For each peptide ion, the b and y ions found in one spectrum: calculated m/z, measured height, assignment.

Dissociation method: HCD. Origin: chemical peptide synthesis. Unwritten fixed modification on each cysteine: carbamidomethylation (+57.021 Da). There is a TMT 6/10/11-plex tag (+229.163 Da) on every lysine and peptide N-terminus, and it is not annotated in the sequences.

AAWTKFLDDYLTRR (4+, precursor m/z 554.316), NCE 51
166.1137 ... 20 <y2^2+>
175.1190 ... 999 <y1>
216.6375 ... 30 <y3^2+>
273.1795 ... 70 <y4^2+>
301.2073 ... 450 <b1>
331.2201 ... 30 <y2>
354.7112 ... 440 <y5^2+>
372.2444 ... 689 <b2>
412.2247 ... 110 <y6^2+>
432.2677 ... 70 <y3>
469.7382 ... 10 <y7^2+>
508.8183 ... 290 <b5^2+>
545.3518 ... 40 <y4>
558.3237 ... 210 <b3>
582.3525 ... 40 <b6^2+>
659.3714 ... 110 <b4>
696.4080 ... 30 <b8^2+>
708.4152 ... 30 <y5>
753.9215 ... 40 <b9^2+>
823.4421 ... 20 <y6>
1020.5696 ... 10 <b13^2+>

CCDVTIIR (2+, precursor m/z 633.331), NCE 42
175.1190 ... 999 <y1>
288.2030 ... 130 <y2>
390.2009 ... 200 <b1>
401.2871 ... 80 <y3>
502.3347 ... 80 <y4>
550.2315 ... 90 <b2>
601.4032 ... 509 <y5>
665.2584 ... 889 <b3>
716.4301 ... 50 <y6>
764.3268 ... 320 <b4>
865.3745 ... 410 <b5>
876.4608 ... 70 <y7>
978.4586 ... 70 <b6>

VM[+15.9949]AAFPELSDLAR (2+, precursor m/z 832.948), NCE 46
175.1190 ... 999 <y1>
246.1561 ... 120 <y2>
329.2386 ... 519 <b1>
359.2401 ... 959 <y3>
474.2671 ... 110 <y4>
476.2740 ... 60 <b2>
547.3112 ... 140 <b3>
561.2991 ... 60 <y5>
618.3483 ... 140 <b4>
674.3832 ... 220 <y6>
765.4167 ... 100 <b5>
803.4258 ... 30 <y7>
900.4785 ... 170 <y8>
991.5120 ... 20 <b7>
1047.5470 ... 50 <y9>
1118.5841 ... 60 <y10>
1189.6212 ... 90 <y11>
1191.6282 ... 10 <b9>

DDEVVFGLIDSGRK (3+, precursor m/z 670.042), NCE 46
266.6920 ... 20 <y2^2+>
295.2028 ... 40 <y3^2+>
338.7188 ... 819 <y4^2+>
345.1971 ... 320 <b1>
376.2757 ... 559 <y1>
396.2323 ... 40 <y5^2+>
452.7743 ... 20 <y6^2+>
460.2241 ... 769 <b2>
509.3163 ... 10 <y7^2+>
537.8271 ... 40 <y8^2+>
589.2667 ... 999 <b3>
611.3613 ... 50 <y9^2+>
660.8955 ... 20 <y10^2+>
676.4304 ... 250 <y4>
688.3351 ... 729 <b4>
710.4297 ... 20 <y11^2+>
774.9510 ... 10 <y12^2+>
787.4035 ... 410 <b5>
791.4573 ... 60 <y5>
904.5413 ... 30 <y6>
934.4719 ... 80 <b6>
991.4934 ... 180 <b7>
1017.6254 ... 10 <y7>
1074.6469 ... 80 <y8>
1104.5775 ... 30 <b8>
1221.7153 ... 70 <y9>
1320.7837 ... 30 <y10>

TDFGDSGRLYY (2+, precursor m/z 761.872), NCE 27
182.0812 ... 50 <y1>
331.2179 ... 50 <b1>
345.1445 ... 70 <y2>
446.2448 ... 350 <b2>
533.2618 ... 200 <b8^2+>
589.8038 ... 70 <b9^2+>
593.3132 ... 60 <b3>
650.3347 ... 30 <b4>
671.3354 ... 390 <b10^2+>
758.3832 ... 999 <y6>
765.3616 ... 939 <b5>
852.3937 ... 30 <b6>
930.4316 ... 70 <y8>
1077.5000 ... 460 <y9>
1192.5270 ... 100 <y10>

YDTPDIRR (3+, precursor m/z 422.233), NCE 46
166.1137 ... 50 <y2^2+>
175.1190 ... 999 <y1>
222.6557 ... 989 <y3^2+>
280.1692 ... 20 <y4^2+>
328.6956 ... 80 <y5^2+>
331.2201 ... 40 <y2>
379.2194 ... 40 <y6^2+>
393.2336 ... 250 <b1>
444.3041 ... 50 <y3>
508.2605 ... 619 <b2>
559.3311 ... 20 <y4>
609.3082 ... 60 <b3>
821.3879 ... 30 <b5>

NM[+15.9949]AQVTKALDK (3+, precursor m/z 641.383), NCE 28
344.2131 ... 130 <b1>
376.2757 ... 999 <y1>
491.3027 ... 160 <y2>
516.8445 ... 200 <y5^2+>
562.2856 ... 50 <b3>
567.3683 ... 240 <y6^2+>
604.3867 ... 160 <y3>
616.9026 ... 150 <y7^2+>
624.3627 ... 310 <b7^2+>
659.8813 ... 190 <b8^2+>
675.4238 ... 170 <y4>
680.9318 ... 110 <y8^2+>
690.3442 ... 60 <b4>
716.4504 ... 310 <y9^2+>
773.9368 ... 559 <b10^2+>
789.4127 ... 30 <b5>
789.9681 ... 70 <y10^2+>

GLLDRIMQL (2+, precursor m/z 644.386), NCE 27
132.1019 ... 40 <y1>
260.1605 ... 240 <y2>
287.1917 ... 120 <b1>
391.2010 ... 90 <y3>
392.7476 ... 250 <b5^2+>
400.2757 ... 170 <b2>
449.2896 ... 120 <b6^2+>
513.3598 ... 160 <b3>
514.8098 ... 240 <b7^2+>
578.8391 ... 949 <b8^2+>
628.3867 ... 899 <b4>
660.3862 ... 999 <y5>
775.4131 ... 80 <y6>

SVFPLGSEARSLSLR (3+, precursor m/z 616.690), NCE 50
175.1190 ... 759 <y1>
288.2030 ... 60 <y2>
317.2022 ... 729 <b1>
375.2350 ... 110 <y3>
401.7483 ... 70 <y7^2+>
416.2707 ... 999 <b2>
488.3191 ... 80 <y4>
509.7856 ... 10 <y9^2+>
538.2964 ... 10 <y10^2+>
563.3391 ... 919 <b3>
575.3511 ... 190 <y5>
643.3647 ... 30 <y12^2+>
660.3918 ... 20 <b4>
773.4759 ... 30 <b5>
830.4974 ... 30 <b6>
917.5294 ... 20 <b7>
1018.5640 ... 10 <y9>
1117.6091 ... 20 <b9>
1285.7223 ... 20 <y12>

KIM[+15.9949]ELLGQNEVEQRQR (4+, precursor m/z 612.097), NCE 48
175.1190 ... 999 <y1>
294.1722 ... 348 <y4^2+>
294.2177 ... 359 <b1^2+>
303.1775 ... 337 <y2>
350.7597 ... 236 <b2^2+>
358.6935 ... 34 <y5^2+>
396.2023 ... 79 <y9^3+>
408.2278 ... 191 <y6^2+>
415.2094 ... 22 <y10^3+>
424.2774 ... 90 <b3^2+>
459.2786 ... 56 <y3>
472.7491 ... 45 <y7^2+>
488.7987 ... 281 <b4^2+>
529.7705 ... 22 <y8^2+>
545.3408 ... 157 <b5^2+>
587.3372 ... 112 <y4>
587.4281 ... 135 <b1>
601.8828 ... 45 <b6^2+>
622.3105 ... 79 <y10^2+>
630.3935 ... 45 <b7^2+>
678.8525 ... 67 <y11^2+>
716.3798 ... 56 <y5>
799.9159 ... 22 <y13^2+>
815.4482 ... 45 <y6>